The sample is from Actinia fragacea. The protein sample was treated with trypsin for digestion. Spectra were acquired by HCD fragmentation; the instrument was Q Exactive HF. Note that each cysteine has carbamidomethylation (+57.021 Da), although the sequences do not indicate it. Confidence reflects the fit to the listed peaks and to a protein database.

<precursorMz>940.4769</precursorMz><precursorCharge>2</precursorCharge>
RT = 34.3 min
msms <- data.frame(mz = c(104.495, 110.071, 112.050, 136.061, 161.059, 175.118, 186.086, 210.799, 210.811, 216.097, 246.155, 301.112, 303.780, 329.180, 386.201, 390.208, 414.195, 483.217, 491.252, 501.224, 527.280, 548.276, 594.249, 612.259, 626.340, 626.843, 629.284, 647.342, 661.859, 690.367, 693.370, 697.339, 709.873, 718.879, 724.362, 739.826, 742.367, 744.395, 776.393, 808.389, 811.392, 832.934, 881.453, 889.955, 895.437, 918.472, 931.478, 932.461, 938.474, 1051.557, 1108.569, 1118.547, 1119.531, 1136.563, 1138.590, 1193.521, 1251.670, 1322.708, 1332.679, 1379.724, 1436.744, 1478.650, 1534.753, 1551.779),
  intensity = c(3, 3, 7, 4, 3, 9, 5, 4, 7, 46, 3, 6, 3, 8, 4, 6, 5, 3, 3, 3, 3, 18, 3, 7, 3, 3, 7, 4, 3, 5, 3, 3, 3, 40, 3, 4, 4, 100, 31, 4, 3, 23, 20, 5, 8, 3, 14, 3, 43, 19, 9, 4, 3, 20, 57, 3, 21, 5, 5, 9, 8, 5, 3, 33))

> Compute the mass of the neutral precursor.
1878.939 Da, where the mass equals 2 times (m/z − 1.00728).

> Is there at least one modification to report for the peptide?
Yes, record deamidation on N4.

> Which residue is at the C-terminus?
R = arginine.

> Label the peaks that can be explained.
110.07 imm(H); 175.12 y1; 186.09 internal-GGA; 216.10 b2; 246.16 y2; 301.11 internal-N(deam)GGA; 329.18 b3; 390.21 y4; 483.22 b5-18; 491.25 y5; 501.22 b5; 548.28 y6; 612.26 b7-17; 626.34 y13^2; 626.84 y13^2 iso1; 629.28 b7; 647.34 y7; 661.86 y14^2; 690.37 y15^2; 709.87 y16-18^2; 718.88 y16^2; 724.36 b8-18; 742.37 b8; 744.40 y8; 776.39 y17^2; 811.39 b9-18; 832.93 y18^2; 881.45 y9; 889.96 y19^2; 931.48 parent-18^2; 938.47 y10; 1051.56 y11; 1108.57 a12; 1118.55 b12-18; 1119.53 b12-17; 1136.56 b12; 1138.59 y12; 1251.67 y13; 1322.71 y14; 1332.68 b14; 1379.72 y15; 1436.74 y16; 1534.75 y17-17; 1551.78 y17

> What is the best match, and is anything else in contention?
TNIN(deam)GGAISLGHPVGTSGAR
Probability: 99%